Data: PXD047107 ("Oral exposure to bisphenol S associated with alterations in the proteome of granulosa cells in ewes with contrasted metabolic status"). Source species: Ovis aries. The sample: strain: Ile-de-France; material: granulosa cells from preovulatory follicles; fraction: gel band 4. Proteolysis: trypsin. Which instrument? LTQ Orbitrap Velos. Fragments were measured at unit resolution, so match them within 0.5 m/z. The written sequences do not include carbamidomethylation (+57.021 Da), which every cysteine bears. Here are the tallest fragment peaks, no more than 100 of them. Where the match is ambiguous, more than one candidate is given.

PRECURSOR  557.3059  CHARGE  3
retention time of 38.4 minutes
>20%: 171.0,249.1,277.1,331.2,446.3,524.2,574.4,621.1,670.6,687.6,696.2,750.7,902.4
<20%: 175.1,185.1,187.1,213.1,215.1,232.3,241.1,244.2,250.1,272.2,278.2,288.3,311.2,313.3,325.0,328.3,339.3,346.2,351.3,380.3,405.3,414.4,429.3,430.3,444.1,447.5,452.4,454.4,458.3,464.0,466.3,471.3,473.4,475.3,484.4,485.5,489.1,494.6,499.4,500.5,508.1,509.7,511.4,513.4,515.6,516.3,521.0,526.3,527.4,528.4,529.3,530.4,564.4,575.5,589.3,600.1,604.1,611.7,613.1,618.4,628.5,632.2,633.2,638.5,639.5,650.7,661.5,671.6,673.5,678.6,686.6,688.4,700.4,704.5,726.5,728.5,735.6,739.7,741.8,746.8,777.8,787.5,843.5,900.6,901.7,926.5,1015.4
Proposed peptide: AVCVLKGDGPVQGTIR [near certain]
Elemental formula: C71H124N22O22S
Monoisotopic mass: 1668.8981 Da
Precursor mass error: -1.3 ppm
Explained intensity: 39%
Cleavages seen: 13 of 15
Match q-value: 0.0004
Protein match: Superoxide dismutase [Cu-Zn] (SOD1, P09670)
Residues: 5-20
Protein's organism: Ovis aries
Measured neutral mass: 1668.896 Da
Stretches of unproven order: A1-V2, G13-T14
Peak labels: 175.1: y1+; 288.3: y2+; 313.3: b3-H2O+; 331.2: b3+; 405.3: y8-H2O++; 414.4: y8++ or y12+++; 429.3: y4-NH3+; 430.3: b4+; 446.3: y4+; 447.5: y4+ iso1; 499.4: b10++; 500.5: y10++; 564.4: y11++; 574.4: y5+; 575.5: y5+ iso1; 613.1: b12++; 621.1: y12++; 670.6: y13++; 673.5: y6+; 700.4: a7+; 728.5: b7+; 750.7: y14++; 843.5: b8+; 900.6: b9+